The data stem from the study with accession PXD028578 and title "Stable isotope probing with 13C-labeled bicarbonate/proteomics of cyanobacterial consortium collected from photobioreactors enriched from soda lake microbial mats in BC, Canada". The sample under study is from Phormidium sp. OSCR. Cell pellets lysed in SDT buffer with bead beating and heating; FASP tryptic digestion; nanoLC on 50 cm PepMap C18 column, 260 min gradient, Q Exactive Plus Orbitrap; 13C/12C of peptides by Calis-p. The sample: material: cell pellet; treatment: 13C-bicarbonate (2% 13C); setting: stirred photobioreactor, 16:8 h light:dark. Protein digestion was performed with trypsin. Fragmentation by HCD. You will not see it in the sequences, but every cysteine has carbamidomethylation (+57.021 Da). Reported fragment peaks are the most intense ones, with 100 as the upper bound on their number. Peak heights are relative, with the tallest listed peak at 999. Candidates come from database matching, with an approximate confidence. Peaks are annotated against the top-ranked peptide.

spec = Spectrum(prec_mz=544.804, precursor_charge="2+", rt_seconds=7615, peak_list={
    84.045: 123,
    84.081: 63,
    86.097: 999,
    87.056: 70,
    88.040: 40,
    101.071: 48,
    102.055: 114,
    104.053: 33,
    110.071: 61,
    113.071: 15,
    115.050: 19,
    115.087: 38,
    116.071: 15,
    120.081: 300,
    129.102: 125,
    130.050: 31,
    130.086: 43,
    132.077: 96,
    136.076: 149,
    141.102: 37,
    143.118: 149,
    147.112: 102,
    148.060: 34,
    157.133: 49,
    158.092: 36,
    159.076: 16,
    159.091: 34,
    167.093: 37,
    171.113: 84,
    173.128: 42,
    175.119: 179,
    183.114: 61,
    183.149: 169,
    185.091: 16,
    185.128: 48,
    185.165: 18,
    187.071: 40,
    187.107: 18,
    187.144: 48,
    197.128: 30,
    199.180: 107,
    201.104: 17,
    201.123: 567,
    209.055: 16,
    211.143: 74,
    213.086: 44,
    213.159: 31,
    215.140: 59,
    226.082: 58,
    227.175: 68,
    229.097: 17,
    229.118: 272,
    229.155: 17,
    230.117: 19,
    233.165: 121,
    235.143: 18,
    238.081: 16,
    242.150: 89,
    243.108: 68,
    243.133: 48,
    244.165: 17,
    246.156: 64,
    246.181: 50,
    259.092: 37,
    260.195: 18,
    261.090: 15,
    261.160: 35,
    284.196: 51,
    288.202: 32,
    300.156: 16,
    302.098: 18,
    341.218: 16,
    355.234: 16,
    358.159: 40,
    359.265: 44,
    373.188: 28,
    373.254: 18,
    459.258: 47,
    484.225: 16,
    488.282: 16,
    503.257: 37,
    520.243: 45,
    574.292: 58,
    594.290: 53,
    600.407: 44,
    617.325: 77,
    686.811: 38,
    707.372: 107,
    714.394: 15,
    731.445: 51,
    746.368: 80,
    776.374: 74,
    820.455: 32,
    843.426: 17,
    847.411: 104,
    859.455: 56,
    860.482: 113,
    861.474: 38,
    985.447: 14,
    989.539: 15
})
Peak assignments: 147.112 -> y1, 246.181 -> y2, 359.265 -> y3, 244.165 -> y4^2, 600.407 -> y5, 731.445 -> y6, 860.482 -> y7, 989.539 -> y8, 229.118 -> b2, 358.159 -> b3, 843.426 -> b7, 129.102 -> y1-18, 130.086 -> y1-17, 229.155 -> y2-17, 201.123 -> a2, 341.218 -> internal QLV, 355.234 -> internal LQL, 373.188 -> internal MLQ, 84.045 -> imm. E-18, 84.081 -> imm. K-17, 86.097 -> imm. L/I, 101.071 -> imm. Q, 102.055 -> imm. E, 104.053 -> imm. M
Leading candidate: VEEMLQLVK [near certain]
Modified residues: none; Chemical formula: C48H85N11O15S; Observed mass: 1087.593 Da; Residues whose order the peaks leave open: none